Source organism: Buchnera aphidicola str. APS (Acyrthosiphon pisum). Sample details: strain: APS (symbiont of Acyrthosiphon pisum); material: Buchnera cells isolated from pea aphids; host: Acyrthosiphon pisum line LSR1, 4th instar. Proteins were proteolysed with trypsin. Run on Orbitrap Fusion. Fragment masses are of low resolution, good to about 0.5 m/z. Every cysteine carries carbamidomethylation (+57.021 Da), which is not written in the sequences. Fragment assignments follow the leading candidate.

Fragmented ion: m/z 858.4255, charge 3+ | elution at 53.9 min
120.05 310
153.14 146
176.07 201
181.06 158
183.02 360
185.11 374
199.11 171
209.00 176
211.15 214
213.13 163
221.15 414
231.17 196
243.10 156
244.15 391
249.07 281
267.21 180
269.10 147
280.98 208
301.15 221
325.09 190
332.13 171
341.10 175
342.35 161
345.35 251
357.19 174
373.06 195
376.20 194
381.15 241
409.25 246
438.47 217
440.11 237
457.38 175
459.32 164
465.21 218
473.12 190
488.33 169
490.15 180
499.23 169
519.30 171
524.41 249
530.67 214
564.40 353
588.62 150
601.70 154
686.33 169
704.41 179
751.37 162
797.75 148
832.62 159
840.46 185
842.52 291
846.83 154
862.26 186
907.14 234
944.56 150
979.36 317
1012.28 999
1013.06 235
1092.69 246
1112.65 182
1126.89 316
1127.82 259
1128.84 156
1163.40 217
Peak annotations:
244.15  y2 +PK
345.35  y3 +T
751.37  y6 +YKD
376.20  y6^2
979.36  y8 +EV
1092.69  y9 +I
842.52  y14^2
907.14  y15^2 +E
1012.28  y17^2 +PL
1112.65  y19^2 +SN
1163.40  y20^2 +T
249.07  b2 +FT
797.75  b14^2
332.13  b3-H2O
221.15  a2
120.05  imm. F
Possible peptides:
#1 FTTSNPLEFTDDIIEVYKDTPK, 0.99
Mods: none | Formula: C117H177N25O40 | Monoisotopic mass: 2572.2585 Da | Mass error: -1.5 ppm | Cleavages seen: 10 of 21 | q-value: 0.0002 | Source protein: tRNA-2-methylthio-N(6)-dimethylallyladenosine synthase (miaB, P57516) | Neutral mass: 2572.255 Da | Stretches of unproven order: F1-T2, S4-N5, P6-L7, F9-I13, E15-V16, Y17-D19, P21-K22